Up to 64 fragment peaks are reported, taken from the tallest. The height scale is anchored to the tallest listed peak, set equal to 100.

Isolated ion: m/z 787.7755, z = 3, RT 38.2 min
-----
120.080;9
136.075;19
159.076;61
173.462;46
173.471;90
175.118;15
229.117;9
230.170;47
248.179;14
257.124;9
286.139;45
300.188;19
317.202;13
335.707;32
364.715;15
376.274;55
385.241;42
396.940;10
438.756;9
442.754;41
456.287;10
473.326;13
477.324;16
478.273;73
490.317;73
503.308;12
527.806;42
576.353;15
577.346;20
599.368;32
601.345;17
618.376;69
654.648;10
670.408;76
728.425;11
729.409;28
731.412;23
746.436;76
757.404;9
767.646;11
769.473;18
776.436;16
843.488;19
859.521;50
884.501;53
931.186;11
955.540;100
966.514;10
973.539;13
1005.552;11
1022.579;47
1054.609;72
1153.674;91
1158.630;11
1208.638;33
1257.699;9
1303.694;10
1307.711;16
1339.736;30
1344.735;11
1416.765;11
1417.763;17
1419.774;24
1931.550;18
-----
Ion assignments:
376.274	y1
490.317	y2
618.376	y3
746.436	y4
859.521	y5
1022.579	y6
1208.638	y7
1307.711	y8
599.368	b4
670.408	b5
769.473	b6
884.501	b7
955.540	b8
1054.609	b9
1153.674	b10
1339.736	b11
601.345	y3-NH3
728.425	y4-H2O
729.409	y4-NH3
1005.552	y6-NH3
257.124	int QQ
286.139	int VE(cam)
136.075	imm(Y)
230.170	whole tag
ID: (tmt)-GIQAAVDAVVE(cam)YLQQNK(tmt)
Estimated probability: 0.90
Also possible: none found
Monoisotopic mass: 2360.3106 Da
From protein: Mitochondrial heat shock protein 60-like protein (CTHT_0006080, G0RYB3)
Position in protein: 145-161
Precursor neutral mass: 2360.305 Da
Residues the ladder does not order: G1-A4

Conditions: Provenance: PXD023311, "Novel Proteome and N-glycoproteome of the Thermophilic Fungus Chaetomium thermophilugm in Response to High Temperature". Sample source (organism): Thermochaetoides thermophila. Experimental condition: strain: CGMCC 3.17990; material: mycelium; medium: CCM medium; time: 3 days growth; temperature: 30, 50 and 55 °C mixed in one TMT set; fraction: 17. Digestion enzyme: trypsin. Acquired on Q Exactive Plus with HCD.